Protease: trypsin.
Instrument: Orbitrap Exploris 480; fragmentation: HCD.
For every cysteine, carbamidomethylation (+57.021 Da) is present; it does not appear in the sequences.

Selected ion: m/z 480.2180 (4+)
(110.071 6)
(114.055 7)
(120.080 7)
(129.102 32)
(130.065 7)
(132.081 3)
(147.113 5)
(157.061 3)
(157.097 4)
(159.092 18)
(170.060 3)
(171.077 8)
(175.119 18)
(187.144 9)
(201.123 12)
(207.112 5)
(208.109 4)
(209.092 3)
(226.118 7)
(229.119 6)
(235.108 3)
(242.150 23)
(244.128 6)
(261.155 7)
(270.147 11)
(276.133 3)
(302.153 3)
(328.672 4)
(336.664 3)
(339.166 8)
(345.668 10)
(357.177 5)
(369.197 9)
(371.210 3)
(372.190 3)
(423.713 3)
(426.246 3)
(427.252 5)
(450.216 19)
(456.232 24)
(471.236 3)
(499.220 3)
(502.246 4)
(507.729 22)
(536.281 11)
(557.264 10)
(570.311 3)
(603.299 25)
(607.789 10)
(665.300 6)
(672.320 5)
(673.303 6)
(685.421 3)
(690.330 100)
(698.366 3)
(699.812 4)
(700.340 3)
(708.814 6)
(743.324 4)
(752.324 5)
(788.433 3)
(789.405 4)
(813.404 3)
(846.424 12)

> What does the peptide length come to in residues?
Its length is 16 residues.

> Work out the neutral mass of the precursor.
1916.843 Da, which is the difference m/z − 1.00728 multiplied by 4.

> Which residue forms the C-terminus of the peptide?
It is arginine (R).

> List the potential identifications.
VEWSSDTVDNEHMGRR
Match probability: 99%

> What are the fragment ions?
immonium H 110.071, immonium W 159.092, y1 175.119, a2 201.123, b2 229.119, y5 2+ 328.672, y3-NH3 371.210, y7 2+ 450.216, y8-NH3 2+ 499.220, y8 2+ 507.729, y9 2+ 557.264, y10 2+ 607.789, y11 2+ 665.300, y12-H2O 2+ 699.812, y12 2+ 708.814, y13-H2O 2+ 743.324, y13 2+ 752.324

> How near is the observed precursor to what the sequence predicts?
The error is -0.3 ppm, given a calculated m/z of 480.2182.

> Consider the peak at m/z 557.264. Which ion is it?
For m/z 557.264, the assignment is y9 2+: the last 9 residues (VDNEHMGRR), charge 2+.

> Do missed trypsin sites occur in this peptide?
No cut occurred after R15, so the count is 1.